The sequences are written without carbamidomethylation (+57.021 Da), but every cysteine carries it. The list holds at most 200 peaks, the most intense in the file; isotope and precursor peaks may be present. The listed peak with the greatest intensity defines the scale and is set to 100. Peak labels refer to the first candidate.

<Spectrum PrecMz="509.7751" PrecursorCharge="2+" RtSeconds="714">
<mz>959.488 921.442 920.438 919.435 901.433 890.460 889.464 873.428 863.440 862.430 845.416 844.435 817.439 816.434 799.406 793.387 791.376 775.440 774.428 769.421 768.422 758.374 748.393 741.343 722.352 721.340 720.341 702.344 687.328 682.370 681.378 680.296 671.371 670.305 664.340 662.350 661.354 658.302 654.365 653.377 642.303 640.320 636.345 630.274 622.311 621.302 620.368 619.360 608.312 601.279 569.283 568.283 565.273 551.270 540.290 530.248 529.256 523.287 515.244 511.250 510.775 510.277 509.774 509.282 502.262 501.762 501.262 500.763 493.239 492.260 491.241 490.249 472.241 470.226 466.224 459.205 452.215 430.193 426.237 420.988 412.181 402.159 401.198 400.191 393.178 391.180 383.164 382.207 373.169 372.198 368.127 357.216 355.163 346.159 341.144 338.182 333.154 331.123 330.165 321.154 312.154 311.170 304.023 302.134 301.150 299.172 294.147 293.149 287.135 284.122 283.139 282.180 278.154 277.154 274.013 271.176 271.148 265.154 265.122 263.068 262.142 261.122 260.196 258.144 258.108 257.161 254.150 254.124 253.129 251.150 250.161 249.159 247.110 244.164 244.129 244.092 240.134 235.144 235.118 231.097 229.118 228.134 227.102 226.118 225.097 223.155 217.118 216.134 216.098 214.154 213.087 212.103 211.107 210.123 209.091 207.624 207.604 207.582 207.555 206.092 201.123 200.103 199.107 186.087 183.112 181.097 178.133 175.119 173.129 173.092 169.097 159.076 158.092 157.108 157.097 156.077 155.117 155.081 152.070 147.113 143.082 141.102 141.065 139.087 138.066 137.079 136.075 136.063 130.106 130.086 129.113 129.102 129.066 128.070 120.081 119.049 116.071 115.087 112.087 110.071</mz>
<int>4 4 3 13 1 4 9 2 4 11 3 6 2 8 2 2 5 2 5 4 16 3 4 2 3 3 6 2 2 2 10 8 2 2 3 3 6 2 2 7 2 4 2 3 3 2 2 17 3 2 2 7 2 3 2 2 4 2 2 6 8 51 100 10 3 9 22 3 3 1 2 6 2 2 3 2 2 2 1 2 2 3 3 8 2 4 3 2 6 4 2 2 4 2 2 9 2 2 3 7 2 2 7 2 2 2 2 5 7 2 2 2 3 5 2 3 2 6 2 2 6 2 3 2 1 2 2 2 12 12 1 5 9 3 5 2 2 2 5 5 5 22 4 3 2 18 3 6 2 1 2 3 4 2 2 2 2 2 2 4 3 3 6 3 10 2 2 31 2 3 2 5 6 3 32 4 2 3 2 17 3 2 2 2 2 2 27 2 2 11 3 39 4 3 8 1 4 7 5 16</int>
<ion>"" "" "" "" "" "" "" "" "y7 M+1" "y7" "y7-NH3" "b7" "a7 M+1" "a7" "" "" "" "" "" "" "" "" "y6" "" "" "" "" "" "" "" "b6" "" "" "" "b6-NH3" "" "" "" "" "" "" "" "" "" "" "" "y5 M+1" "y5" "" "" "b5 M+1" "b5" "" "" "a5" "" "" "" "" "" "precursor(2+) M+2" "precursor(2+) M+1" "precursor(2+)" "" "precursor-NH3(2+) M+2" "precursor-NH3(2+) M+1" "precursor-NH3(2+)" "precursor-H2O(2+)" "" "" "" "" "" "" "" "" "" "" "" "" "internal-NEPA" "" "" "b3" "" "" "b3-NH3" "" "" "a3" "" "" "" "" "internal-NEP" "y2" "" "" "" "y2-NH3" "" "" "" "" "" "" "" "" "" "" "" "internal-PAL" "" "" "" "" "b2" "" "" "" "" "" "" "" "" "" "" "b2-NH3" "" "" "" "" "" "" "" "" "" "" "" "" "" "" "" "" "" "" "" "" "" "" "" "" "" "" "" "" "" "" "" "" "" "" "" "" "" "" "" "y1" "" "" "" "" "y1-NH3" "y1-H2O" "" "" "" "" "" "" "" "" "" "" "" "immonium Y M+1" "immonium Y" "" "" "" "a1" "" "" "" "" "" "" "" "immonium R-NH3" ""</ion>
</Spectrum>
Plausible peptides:
1. RNEPALYR | confident, 99%
Precursor error: +0.1 ppm
Share of listed intensity explained: 37%
Bonds covered: 6 of 7
Neutral mass: 1017.536 Da

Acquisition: The proteins had been digested by trypsin. Which instrument and fragmentation? Q Exactive and HCD.